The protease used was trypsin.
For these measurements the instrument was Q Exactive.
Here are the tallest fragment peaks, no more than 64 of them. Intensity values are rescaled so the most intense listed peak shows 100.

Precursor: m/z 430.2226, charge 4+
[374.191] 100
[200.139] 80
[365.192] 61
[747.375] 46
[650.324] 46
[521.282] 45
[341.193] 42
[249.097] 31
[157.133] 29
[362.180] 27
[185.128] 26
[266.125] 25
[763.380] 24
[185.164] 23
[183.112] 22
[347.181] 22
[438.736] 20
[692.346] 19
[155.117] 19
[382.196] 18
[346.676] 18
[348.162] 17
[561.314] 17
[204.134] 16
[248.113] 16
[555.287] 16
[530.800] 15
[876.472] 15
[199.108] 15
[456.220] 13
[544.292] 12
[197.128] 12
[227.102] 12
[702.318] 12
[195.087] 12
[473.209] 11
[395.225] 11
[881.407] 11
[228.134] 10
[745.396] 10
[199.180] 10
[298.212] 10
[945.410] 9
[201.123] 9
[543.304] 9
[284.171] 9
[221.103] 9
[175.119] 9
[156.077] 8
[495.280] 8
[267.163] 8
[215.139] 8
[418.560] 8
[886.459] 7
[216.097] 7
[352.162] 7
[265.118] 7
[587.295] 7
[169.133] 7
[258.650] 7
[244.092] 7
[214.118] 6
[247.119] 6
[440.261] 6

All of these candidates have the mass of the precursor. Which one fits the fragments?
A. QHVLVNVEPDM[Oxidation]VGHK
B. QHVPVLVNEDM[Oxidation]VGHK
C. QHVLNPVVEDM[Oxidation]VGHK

Candidate B: QHVPVLVNEDM[Oxidation]VGHK. The matched b and y ions number 7 for A, 10 for B and 7 for C.

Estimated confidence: firm, 99%
Identified fragments:
- y_2, 284.171
- y_3, 341.193
- y_4, 440.261
- y_5, 587.295
- y_6, 702.318
- y_8, 945.410
- y_8^2+, 473.209
- b_2, 266.125
- b_3, 365.192
- b_5, 561.314
- y_8-64, 881.407
- b_2-18, 248.113
- b_2-17, 249.097
- b_3-18, 347.181
- b_3-17, 348.162
- b_5-18, 543.304
- b_5-17, 544.292